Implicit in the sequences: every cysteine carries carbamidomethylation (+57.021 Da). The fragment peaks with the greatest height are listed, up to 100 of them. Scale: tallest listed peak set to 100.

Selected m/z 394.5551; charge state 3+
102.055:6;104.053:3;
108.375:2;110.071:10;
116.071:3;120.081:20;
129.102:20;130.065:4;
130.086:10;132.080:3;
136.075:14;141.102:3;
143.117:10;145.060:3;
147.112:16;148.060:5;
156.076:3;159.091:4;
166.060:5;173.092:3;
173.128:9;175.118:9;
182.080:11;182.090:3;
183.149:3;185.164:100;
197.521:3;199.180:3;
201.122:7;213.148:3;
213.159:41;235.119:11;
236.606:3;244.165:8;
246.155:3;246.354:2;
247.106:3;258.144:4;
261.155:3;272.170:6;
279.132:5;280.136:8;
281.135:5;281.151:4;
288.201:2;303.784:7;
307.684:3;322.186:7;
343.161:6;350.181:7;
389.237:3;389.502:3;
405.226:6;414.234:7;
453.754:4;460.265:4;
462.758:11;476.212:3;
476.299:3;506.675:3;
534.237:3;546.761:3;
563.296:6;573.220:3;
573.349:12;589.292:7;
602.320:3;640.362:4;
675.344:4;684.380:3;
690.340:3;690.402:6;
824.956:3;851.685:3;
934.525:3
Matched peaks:
ion	m/z
imm(E)	102.055
imm(H)	110.071
y(1)-H2O	129.102
y(1)-NH3	130.086
b(2)	145.060
y(1)	147.112
b(3)	258.144
y(3)	389.237
y(7)-H2O 2+	405.226
y(7) 2+	414.234
b(9) 2+	453.754
y(8) 2+	462.758
y(6)	690.402
Interpretation: SGIPHTSILEK (0.90)
Formula: C52H88N14O17; Precursor error: -1.5 ppm; Cleavages seen: 7 of 10; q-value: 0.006; Precursor neutral mass: 1180.643 Da

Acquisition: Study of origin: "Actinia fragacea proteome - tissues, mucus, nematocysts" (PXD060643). The sample under study is from Actinia fragacea. Recorded for this sample: extract: SDT buffer protein extract, trypsin digest. Proteins were cut into peptides with trypsin. Note that the data were acquired on Q Exactive HF with HCD fragmentation.